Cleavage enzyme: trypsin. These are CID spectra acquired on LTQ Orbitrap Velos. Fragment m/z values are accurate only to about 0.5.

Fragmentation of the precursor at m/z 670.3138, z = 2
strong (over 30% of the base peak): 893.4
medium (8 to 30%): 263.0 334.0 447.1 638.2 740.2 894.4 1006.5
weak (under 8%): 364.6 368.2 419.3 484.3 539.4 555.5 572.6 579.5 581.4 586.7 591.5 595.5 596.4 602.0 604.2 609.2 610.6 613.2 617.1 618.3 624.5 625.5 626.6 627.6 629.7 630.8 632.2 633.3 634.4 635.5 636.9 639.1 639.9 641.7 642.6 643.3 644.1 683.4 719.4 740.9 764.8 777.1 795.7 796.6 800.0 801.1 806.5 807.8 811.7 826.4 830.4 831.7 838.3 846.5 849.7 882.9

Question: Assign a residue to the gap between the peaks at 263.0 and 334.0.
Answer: Peak-to-peak difference 71.0; matches alanine (A), residue mass 71.0.

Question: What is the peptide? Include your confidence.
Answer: M[Oxidation]DALPLSEEYR
P(correct): 99%

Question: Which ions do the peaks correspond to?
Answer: 683.4 (y5) | 893.4 (y7) | 1006.5 (y8) | 263.0 (b2) | 334.0 (b3) | 447.1 (b4) | 419.3 (a4) | 894.4 (y7 13C)